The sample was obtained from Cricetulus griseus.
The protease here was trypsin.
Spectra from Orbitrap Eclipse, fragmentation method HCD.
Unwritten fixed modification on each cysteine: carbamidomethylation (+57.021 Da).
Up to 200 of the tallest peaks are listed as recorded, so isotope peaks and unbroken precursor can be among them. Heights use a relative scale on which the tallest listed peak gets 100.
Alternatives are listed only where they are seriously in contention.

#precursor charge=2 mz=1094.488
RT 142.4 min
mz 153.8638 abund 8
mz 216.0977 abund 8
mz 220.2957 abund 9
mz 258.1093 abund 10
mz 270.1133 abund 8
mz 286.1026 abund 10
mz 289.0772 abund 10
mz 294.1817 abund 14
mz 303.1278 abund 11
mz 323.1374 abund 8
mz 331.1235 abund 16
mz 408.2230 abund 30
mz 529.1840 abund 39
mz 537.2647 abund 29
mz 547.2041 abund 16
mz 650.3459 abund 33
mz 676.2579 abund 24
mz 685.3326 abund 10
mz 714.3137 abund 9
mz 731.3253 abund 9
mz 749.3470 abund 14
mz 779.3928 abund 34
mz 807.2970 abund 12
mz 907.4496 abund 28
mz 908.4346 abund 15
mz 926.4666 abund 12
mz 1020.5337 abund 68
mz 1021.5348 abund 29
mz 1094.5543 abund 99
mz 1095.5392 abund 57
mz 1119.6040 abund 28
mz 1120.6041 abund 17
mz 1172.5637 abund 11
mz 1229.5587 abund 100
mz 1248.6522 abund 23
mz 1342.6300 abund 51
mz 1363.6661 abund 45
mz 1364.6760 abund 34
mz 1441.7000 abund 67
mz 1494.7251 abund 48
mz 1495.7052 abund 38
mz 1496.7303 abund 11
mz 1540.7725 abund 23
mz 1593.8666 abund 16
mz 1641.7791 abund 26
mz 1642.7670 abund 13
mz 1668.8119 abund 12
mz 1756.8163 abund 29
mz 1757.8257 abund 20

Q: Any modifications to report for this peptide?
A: None to report.

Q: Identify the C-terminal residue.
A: That is lysine (K).

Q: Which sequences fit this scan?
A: ESSQDFMDEVLQELENFK
Match probability: 99%

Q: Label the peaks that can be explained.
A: int(SQ) 216.0977 | int(QE) 258.1093 | b3-H2O 286.1026 | y2 294.1817 | int(SSQ) 303.1278 | int(SQD) 331.1235 | y3 408.2230 | b5-H2O 529.1840 | y4 537.2647 | b5 547.2041 | y5 650.3459 | b6-H2O 676.2579 | y6 779.3928 | b7-H2O 807.2970 | y7 907.4496 | y8 1020.5337 | y8 13C 1021.5348 | y9 1119.6040 | y9 13C 1120.6041 | y10 1248.6522 | y11 1363.6661 | y11 13C 1364.6760 | y12 1494.7251 | y13 1641.7791 | y14 1756.8163 | y14 13C 1757.8257

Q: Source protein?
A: Rab-like protein 2B isoform X4 (Rabl2b, A0A9J7K418), residues 208 to 225 (not unique: other genes encoding it, 1).

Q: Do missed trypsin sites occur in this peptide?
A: No, none.

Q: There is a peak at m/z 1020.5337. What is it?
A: The peak at m/z 1020.5337 comes from y8, that is, the last 8 residues (LQELENFK), charge 1+.